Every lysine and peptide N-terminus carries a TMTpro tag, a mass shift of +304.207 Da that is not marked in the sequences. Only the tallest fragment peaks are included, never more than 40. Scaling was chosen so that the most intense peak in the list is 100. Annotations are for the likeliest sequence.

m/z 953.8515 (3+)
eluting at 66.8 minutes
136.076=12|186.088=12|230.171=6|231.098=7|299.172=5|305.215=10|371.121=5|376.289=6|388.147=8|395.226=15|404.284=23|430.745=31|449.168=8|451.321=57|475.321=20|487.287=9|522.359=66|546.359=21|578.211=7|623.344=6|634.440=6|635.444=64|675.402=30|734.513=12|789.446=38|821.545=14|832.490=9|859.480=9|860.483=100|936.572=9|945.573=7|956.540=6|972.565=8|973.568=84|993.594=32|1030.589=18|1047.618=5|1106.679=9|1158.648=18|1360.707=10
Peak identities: b6 at 860.483; b7 at 973.568; y2 at 522.359; y3 at 635.444; y1 at 451.321; b5 at 789.446; y7 at 993.594; b4 at 675.402; b1 at 404.284; b3 at 546.359; b2 at 475.321; b8 at 1030.589; b9 at 1158.648; y5 at 821.545; imm(Y) at 136.076; y4 at 734.513; int NA at 186.088; cleaved tag at 305.215; b11 at 1360.707; y6 at 936.572; a6 at 832.490; y8 at 1106.679; int GQSD at 388.147; int TE at 231.098; a7 at 945.573; b7-NH3 at 956.540; a1 at 376.289; int NAI at 299.172
Possible identities:
1) VAAENAIGQSDYTEIGDSVLAK, near certain
Calculated monoisotopic mass: 2858.5159 Da
Share of listed intensity explained: 86%
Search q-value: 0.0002
Species: Mus musculus
Neutral mass: 2858.533 Da
Residues the ladder does not order: S10-D11, Y12-E14

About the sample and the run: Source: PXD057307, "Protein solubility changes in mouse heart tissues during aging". The specimen is from Mus musculus. Tissue fractions run on short SDS gels, in-gel trypsin digestion, 18-plex TMT labeling, pooled, basic pH reverse phase fractionation, nano C18 90 min gradient, Q Exactive HF data-dependent acquisition with HCD. Recorded for this sample: material: heart tissue; fraction: 31. enzyme=trypsin. The instrument was Q Exactive HF, and the fragmentation method was HCD.